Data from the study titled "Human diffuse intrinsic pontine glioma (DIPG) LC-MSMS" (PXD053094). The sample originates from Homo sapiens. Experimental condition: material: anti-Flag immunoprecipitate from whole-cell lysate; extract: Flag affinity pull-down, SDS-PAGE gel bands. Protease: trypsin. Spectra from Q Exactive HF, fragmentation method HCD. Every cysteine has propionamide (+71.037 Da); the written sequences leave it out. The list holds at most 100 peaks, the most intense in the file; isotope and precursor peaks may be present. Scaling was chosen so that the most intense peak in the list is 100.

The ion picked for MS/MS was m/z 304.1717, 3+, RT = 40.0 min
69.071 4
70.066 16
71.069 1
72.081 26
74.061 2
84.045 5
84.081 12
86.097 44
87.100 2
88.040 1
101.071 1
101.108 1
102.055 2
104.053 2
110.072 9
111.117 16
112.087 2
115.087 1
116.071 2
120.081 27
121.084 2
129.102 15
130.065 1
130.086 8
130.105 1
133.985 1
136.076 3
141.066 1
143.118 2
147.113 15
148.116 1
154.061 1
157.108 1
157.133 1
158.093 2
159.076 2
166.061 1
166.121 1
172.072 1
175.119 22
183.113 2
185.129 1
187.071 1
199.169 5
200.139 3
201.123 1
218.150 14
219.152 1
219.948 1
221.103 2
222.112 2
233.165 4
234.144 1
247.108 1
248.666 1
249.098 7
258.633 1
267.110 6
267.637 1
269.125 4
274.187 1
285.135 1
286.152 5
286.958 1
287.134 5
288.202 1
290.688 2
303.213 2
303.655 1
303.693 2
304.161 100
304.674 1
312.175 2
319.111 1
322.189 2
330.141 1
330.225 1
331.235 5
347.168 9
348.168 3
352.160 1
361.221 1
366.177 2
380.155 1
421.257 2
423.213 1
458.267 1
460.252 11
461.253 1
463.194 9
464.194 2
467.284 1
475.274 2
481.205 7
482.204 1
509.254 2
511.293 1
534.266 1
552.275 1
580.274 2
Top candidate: EHVDVIAK
Est. probability: 99%
Mods: none | Molecular formula: C40H67N11O13 | Monoisotopic mass: 909.4920 Da | Error: +1.4 ppm | Explained intensity: 41% | Bonds covered: 6 of 7 | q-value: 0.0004 | Source protein: Protein RRP5 homolog (PDCD11, Q14690) | Organism: Homo sapiens
Ion assignments:
72.08,immonium V
74.06,y1^2
84.05,immonium E-H2O
84.08,immonium K-NH3
86.10,immonium L/I
87.10,immonium L/I+i
88.04,immonium D
101.11,immonium K
102.06,a1
110.07,immonium H
129.10,y1-H2O
130.09,y1-NH3
130.11,y1-H2O+i
147.11,y1
148.12,y1+i
157.13,int IA-CO
166.12,y3^2
185.13,int IA
200.14,y2-H2O
201.12,y2-NH3
218.15,y2
219.15,y2+i
249.10,b2-H2O
267.11,b2
331.24,y3
352.16,int HVD
366.18,b3
463.19,b4-H2O
464.19,b4-H2O+i
481.21,b4
482.20,b4+i
552.28,a5
580.27,b5